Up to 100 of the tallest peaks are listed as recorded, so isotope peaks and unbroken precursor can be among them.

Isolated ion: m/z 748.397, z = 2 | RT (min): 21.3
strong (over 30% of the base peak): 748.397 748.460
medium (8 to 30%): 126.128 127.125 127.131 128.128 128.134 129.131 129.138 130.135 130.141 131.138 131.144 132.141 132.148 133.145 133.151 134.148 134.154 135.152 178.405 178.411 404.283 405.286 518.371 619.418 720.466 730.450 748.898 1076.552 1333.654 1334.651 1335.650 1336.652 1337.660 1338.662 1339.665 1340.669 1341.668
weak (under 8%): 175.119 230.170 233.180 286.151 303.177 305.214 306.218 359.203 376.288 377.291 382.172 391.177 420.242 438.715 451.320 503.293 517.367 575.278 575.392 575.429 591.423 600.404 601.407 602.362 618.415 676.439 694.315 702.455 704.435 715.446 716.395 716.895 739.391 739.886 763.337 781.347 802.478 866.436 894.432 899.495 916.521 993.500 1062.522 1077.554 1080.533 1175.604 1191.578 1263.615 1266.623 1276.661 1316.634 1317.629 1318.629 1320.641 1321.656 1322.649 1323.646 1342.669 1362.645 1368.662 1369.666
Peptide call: (+304.21)-DC(+57.02)NSLVSIQR - confident
PTMs: a TMTpro tag on the N-terminus and carbamidomethylation on C2 | Chemical formula: C55[13C]7H107N17[15N]2O21S | Theoretical neutral mass: 1494.7785 Da | Explained intensity: 53% | Cleavages seen: 9 of 9
Peak assignments:
m/z 126.13: reporter ion
m/z 127.13: reporter ion
m/z 127.13: reporter ion
m/z 128.13: reporter ion
m/z 128.13: reporter ion
m/z 129.13: reporter ion
m/z 129.14: reporter ion
m/z 130.14: reporter ion
m/z 130.14: reporter ion
m/z 131.14: reporter ion
m/z 131.14: reporter ion
m/z 132.14: reporter ion
m/z 132.15: reporter ion
m/z 133.15: reporter ion
m/z 133.15: reporter ion
m/z 134.15: reporter ion
m/z 134.15: reporter ion
m/z 135.15: reporter ion
m/z 175.12: y1+
m/z 286.15: y2-NH3+
m/z 303.18: y2+
m/z 305.21: intact tag
m/z 306.22: intact tag 13C
m/z 420.24: b1+
m/z 503.29: y4+
m/z 602.36: y5+
m/z 694.32: b3+
m/z 715.45: y6+
m/z 739.39: precursor-H2O++
m/z 739.89: precursor-NH3++
m/z 748.40: precursor++
m/z 748.90: precursor++ 13C
m/z 763.34: b4-H2O+
m/z 781.35: b4+
m/z 802.48: y7+
m/z 866.44: a5+
m/z 894.43: b5+
m/z 899.50: y8-NH3+
m/z 916.52: y8+
m/z 993.50: b6+
m/z 1062.52: b7-H2O+
m/z 1076.55: y9+
m/z 1077.55: y9+ 13C
m/z 1080.53: b7+
m/z 1175.60: b8-H2O+

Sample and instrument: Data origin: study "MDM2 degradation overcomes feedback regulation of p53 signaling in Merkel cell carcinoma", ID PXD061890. Source organism: Homo sapiens. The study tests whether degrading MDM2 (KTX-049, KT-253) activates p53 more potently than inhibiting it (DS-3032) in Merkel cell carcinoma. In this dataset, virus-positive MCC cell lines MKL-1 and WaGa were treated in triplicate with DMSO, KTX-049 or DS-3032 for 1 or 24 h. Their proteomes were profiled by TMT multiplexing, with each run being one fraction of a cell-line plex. Cleaved with trypsin. Instrument: Orbitrap Fusion Lumos, HCD.